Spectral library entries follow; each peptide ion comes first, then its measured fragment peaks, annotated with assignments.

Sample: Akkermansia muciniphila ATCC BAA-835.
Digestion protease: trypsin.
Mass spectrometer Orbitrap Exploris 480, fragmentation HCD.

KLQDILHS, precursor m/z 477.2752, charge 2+
1) ion at 870.419, 8.4
2) ion at 839.389, 4.9
3) ion at 825.447, 20.0 [y7]
4) ion at 807.431, 6.6 [y7-H2O]
5) ion at 755.385, 7.0
6) ion at 737.395, 71.1
7) ion at 720.390, 7.8
8) ion at 713.363, 3.8
9) ion at 712.459, 5.7
10) ion at 712.369, 10.5 [y6]
11) ion at 711.443, 33.9 [b6]
12) ion at 695.336, 11.6 [y6-NH3]
13) ion at 694.373, 7.8
14) ion at 693.433, 3.6 [b6-H2O]
15) ion at 683.450, 9.2 [a6]
16) ion at 681.809, 23.8
17) ion at 666.425, 4.0
18) ion at 663.343, 3.4
19) ion at 607.322, 4.3
20) ion at 598.358, 13.3 [b5]
21) ion at 584.304, 9.1 [y5]
22) ion at 581.323, 7.3 [b5-NH3]
23) ion at 574.332, 60.7
24) ion at 559.758, 4.9
25) ion at 505.299, 4.7
26) ion at 504.244, 3.8
27) ion at 485.274, 8.0 [b4]
28) ion at 470.262, 10.5 [int LQDI]
29) ion at 468.268, 15.0 [precursor-H2O++]
30) ion at 461.247, 21.4
31) ion at 459.755, 4.0
32) ion at 455.210, 3.8
33) ion at 454.874, 3.7
34) ion at 452.261, 3.4
35) ion at 433.760, 5.3
36) ion at 424.754, 8.2 [b7++]
37) ion at 410.757, 4.0
38) ion at 390.209, 5.3
39) ion at 379.169, 8.0
40) ion at 377.196, 4.4
41) ion at 373.184, 4.0
42) ion at 357.177, 11.2 [int LQD]
43) ion at 356.196, 8.0 [y3]
44) ion at 351.174, 19.7
45) ion at 338.184, 3.8 [y3-H2O]
46) ion at 267.114, 4.5
47) ion at 251.149, 4.0
48) ion at 243.109, 36.2 [y2]
49) ion at 242.188, 4.6 [b2]
50) ion at 227.102, 3.9
51) ion at 225.099, 13.9 [y2-H2O]
52) ion at 224.177, 3.5 [b2-H2O]
53) ion at 211.144, 4.4
54) ion at 207.113, 14.6
55) ion at 197.165, 8.3
56) ion at 188.110, 100.0
57) ion at 183.149, 19.7
58) ion at 175.119, 17.1
59) ion at 140.107, 22.5
60) ion at 136.076, 30.8
61) ion at 129.102, 58.0
62) ion at 110.071, 86.1 [H immonium]
63) ion at 102.055, 5.8
64) ion at 101.108, 4.0 [a1]
Posterior probability: 99%

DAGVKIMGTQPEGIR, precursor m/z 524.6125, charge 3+
1) ion at 988.501, 5.7
2) ion at 903.487, 13.8
3) ion at 875.489, 15.6
4) ion at 859.433, 6.2
5) ion at 855.440, 10.0 [b9-H2O]
6) ion at 835.429, 9.4
7) ion at 834.429, 6.1
8) ion at 804.414, 40.7
9) ion at 786.481, 4.6
10) ion at 772.405, 8.2 [b8]
11) ion at 736.387, 12.7
12) ion at 715.380, 6.1 [b7]
13) ion at 705.370, 18.4
14) ion at 699.378, 5.8 [y6]
15) ion at 690.375, 12.3
16) ion at 682.352, 6.3 [y6-NH3]
17) ion at 675.357, 5.0
18) ion at 673.843, 5.9
19) ion at 669.371, 5.0
20) ion at 649.841, 6.8
21) ion at 644.845, 11.8
22) ion at 641.343, 4.8
23) ion at 615.345, 11.0
24) ion at 614.344, 7.4
25) ion at 611.354, 6.3
26) ion at 592.286, 10.9
27) ion at 584.342, 9.8 [b6]
28) ion at 571.320, 100.0 [y5]
29) ion at 554.295, 5.3 [y5-NH3]
30) ion at 553.314, 6.4 [y5-H2O]
31) ion at 536.807, 4.8
32) ion at 516.787, 7.5
33) ion at 516.240, 6.2
34) ion at 515.760, 5.4
35) ion at 513.276, 6.5
36) ion at 504.293, 12.6
37) ion at 480.267, 8.0
38) ion at 479.201, 5.4
39) ion at 474.268, 12.0 [y4]
40) ion at 436.738, 5.3
41) ion at 345.225, 13.7 [y3]
42) ion at 343.161, 7.5 [b4]
43) ion at 341.188, 4.8 [y6-H2O++]
44) ion at 286.164, 23.6 [y5++]
45) ion at 272.172, 5.4
46) ion at 246.182, 5.9
47) ion at 244.093, 21.4 [b3]
48) ion at 227.136, 6.4
49) ion at 213.160, 4.8
50) ion at 197.165, 4.7
51) ion at 187.071, 13.3 [b2]
52) ion at 185.164, 7.1
53) ion at 175.119, 13.6 [y1]
54) ion at 159.076, 27.1 [a2]
55) ion at 147.113, 19.5
56) ion at 144.102, 4.9
57) ion at 136.076, 10.8
58) ion at 130.086, 8.4
59) ion at 130.066, 4.8
60) ion at 129.102, 46.3
61) ion at 120.081, 9.9
62) ion at 110.071, 8.9
63) ion at 104.053, 5.0 [M immonium]
64) ion at 101.071, 16.5 [Q immonium]
Posterior probability: 99%

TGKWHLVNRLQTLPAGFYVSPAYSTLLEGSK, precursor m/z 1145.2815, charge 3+
1) ion at 1886.938, 13.8 [y18]
2) ion at 1547.874, 23.8 [b13]
3) ion at 1514.773, 12.4 [y14]
4) ion at 1481.275, 13.0 [y27++]
5) ion at 1412.753, 10.3 [y26++]
6) ion at 1361.762, 96.2
7) ion at 1360.759, 53.8
8) ion at 1358.703, 12.7
9) ion at 1357.681, 9.8
10) ion at 1357.264, 12.1
11) ion at 1356.701, 15.4
12) ion at 1356.218, 9.3 [y25++]
13) ion at 1351.717, 24.0 [y13]
14) ion at 1307.192, 11.0
15) ion at 1252.640, 53.7 [y12]
16) ion at 1233.645, 11.5
17) ion at 1232.651, 10.1
18) ion at 1165.611, 59.4 [y11]
19) ion at 1139.259, 12.1 [precursor-H2O+++]
20) ion at 1137.082, 15.6
21) ion at 1136.594, 37.9
22) ion at 1135.120, 28.7 [b20++]
23) ion at 1127.597, 13.0
24) ion at 1126.612, 23.2 [b20-NH3++]
25) ion at 1126.124, 10.5 [b20-H2O++]
26) ion at 1091.606, 34.2 [b19++]
27) ion at 1071.573, 19.0
28) ion at 1057.544, 12.5
29) ion at 1056.550, 9.1
30) ion at 1045.588, 10.6
31) ion at 1044.594, 10.2
32) ion at 1043.048, 17.9
33) ion at 1042.065, 39.4 [b18++]
34) ion at 1028.574, 10.9
35) ion at 978.536, 24.1
36) ion at 960.533, 34.7 [b17++]
37) ion at 946.532, 9.3
38) ion at 943.982, 24.9 [y18++]
39) ion at 931.496, 26.8
40) ion at 929.445, 100.0
41) ion at 928.441, 97.4
42) ion at 914.021, 10.7
43) ion at 886.998, 21.2 [b16++]
44) ion at 858.488, 22.9 [b15++]
45) ion at 834.469, 12.6 [y8]
46) ion at 823.472, 11.9
47) ion at 822.982, 9.2 [b14++]
48) ion at 774.445, 82.9 [b13++]
49) ion at 765.441, 19.3 [b13-H2O++]
50) ion at 760.449, 18.1
51) ion at 723.393, 17.3 [b6]
52) ion at 717.901, 28.1 [b12++]
53) ion at 667.381, 14.9 [b11++]
54) ion at 610.306, 13.1 [b5]
55) ion at 595.301, 10.0
56) ion at 536.251, 10.5 [int PAGFY]
57) ion at 533.292, 12.1 [y5]
58) ion at 473.250, 19.6 [b4]
59) ion at 420.207, 11.4 [y4]
60) ion at 291.166, 15.7 [y3]
61) ion at 287.172, 9.5 [b3]
62) ion at 129.102, 22.4 [y1-H2O]
63) ion at 127.295, 29.7
64) ion at 127.238, 18.0
Posterior probability: 99%